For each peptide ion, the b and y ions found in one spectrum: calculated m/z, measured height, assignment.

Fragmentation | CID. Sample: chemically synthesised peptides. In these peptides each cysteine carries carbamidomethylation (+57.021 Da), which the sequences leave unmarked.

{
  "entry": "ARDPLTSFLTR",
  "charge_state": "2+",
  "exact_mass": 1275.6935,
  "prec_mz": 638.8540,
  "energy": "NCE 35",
  "Mz": [228.146, 276.167, 277.158, 312.179, 343.172, 371.198, 389.251, 419.245, 440.225, 444.732, 467.771, 501.274, 525.285, 536.319, 551.798, 553.309, 603.336, 623.351, 654.357, 724.399, 741.389, 837.483, 888.457, 934.536, 1001.541, 1049.563, 1102.589],
  "rel_int": [8, 2, 1, 1, 46, 1, 3, 1, 1, 1, 2, 1, 2, 6, 1, 3, 2, 11, 2, 13, 3, 3, 9, 100, 10, 18, 8],
  "ann": ["b2", "y2", "b5 2+", "y5 2+", "b3", "b7 2+", "y3", "y7 2+", "b4", "b8 2+", "y8 2+", "b9 2+", "y9 2+", "y4", "b10 2+", "b5", "y10 2+", "y5", "b6", "y6", "b7", "y7", "b8", "y8", "b9", "y9", "b10"]
}

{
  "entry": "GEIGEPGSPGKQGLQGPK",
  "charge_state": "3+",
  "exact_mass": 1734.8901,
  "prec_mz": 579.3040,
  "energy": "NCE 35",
  "Mz": [187.071, 215.126, 244.166, 300.155, 300.179, 301.187, 357.177, 364.208, 428.256, 429.246, 486.219, 505.251, 505.293, 542.330, 548.809, 599.351, 625.846, 640.294, 654.333, 690.367, 718.878, 727.326, 727.410, 746.873, 775.420, 824.378, 855.505, 881.400, 912.526, 1009.495, 1009.579, 1096.611],
  "rel_int": [5, 1, 1, 9, 9, 1, 2, 1, 1, 1, 13, 4, 4, 1, 1, 1, 52, 1, 1, 10, 100, 2, 2, 1, 56, 1, 1, 1, 1, 1, 1, 1],
  "ann": ["b2", "y4 2+", "y2", "b3", "y6 2+", "y3", "b4", "y7 2+", "y8 2+", "y4", "b5", "b11 2+", "y10 2+", "y5", "y11 2+", "y6", "y13 2+", "b7", "b14 2+", "y14 2+", "y15 2+", "b8", "y7", "b16 2+", "y16 2+", "b9", "y8", "b10", "y9", "b11", "y10", "y11"]
}

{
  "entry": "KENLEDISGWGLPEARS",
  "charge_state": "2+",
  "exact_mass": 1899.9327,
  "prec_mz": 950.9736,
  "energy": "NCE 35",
  "Mz": [333.188, 372.188, 458.238, 462.231, 465.232, 485.272, 530.265, 559.283, 614.314, 615.293, 644.320, 672.367, 720.362, 729.341, 729.389, 765.383, 820.402, 822.405, 842.425, 886.926, 898.452, 915.468, 929.457, 972.490, 986.479, 1059.522, 1172.558, 1172.606, 1229.580, 1287.633, 1342.664, 1416.675, 1439.717, 1529.759, 1568.759, 1639.796, 1643.802, 1772.845],
  "rel_int": [23, 1, 1, 2, 1, 4, 1, 93, 11, 4, 1, 13, 1, 100, 100, 1, 1, 1, 28, 2, 37, 23, 14, 40, 6, 85, 84, 84, 7, 36, 60, 22, 1, 7, 11, 2, 9, 5],
  "ann": ["y3", "b3", "y8 2+", "y4", "b8 2+", "b4", "y10 2+", "y5", "b5", "b11 2+", "y12 2+", "y6", "b13 2+", "b6", "y7", "y14 2+", "b15 2+", "y15 2+", "b7", "y16 2+", "b16 2+", "y8", "b8", "y9", "b9", "y10", "b10", "y11", "b11", "y12", "b12", "y13", "b13", "y14", "b14", "b15", "y15", "y16"]
}

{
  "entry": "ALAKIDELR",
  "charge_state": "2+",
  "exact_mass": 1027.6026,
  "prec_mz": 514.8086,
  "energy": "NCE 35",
  "Mz": [175.119, 185.128, 249.176, 256.166, 288.203, 323.182, 371.211, 384.261, 387.229, 417.246, 422.748, 427.753, 479.290, 497.345, 532.273, 612.372, 645.357, 741.414, 773.452, 844.489, 854.498, 957.573],
  "rel_int": [6, 10, 1, 6, 76, 1, 1, 7, 27, 27, 75, 1, 17, 28, 47, 18, 100, 47, 26, 35, 4, 1],
  "ann": ["y1", "b2", "b5 2+", "b3", "y2", "y5 2+", "b7 2+", "b4", "y6 2+", "y3", "y7 2+", "b8 2+", "y8 2+", "b5", "y4", "b6", "y5", "b7", "y6", "y7", "b8", "y8"]
}

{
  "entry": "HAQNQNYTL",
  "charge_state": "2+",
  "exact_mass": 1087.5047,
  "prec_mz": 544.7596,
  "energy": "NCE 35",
  "Mz": [209.103, 233.150, 290.135, 337.162, 347.157, 396.213, 428.688, 451.205, 479.212, 510.256, 579.263, 638.314, 693.306, 752.357, 856.370, 880.416, 957.417],
  "rel_int": [1, 22, 1, 1, 1, 3, 14, 1, 100, 4, 6, 1, 6, 2, 44, 1, 7],
  "ann": ["b2", "y2", "b5 2+", "b3", "b6 2+", "y3", "b7 2+", "b4", "b8 2+", "y4", "b5", "y5", "b6", "y6", "b7", "y7", "b8"]
}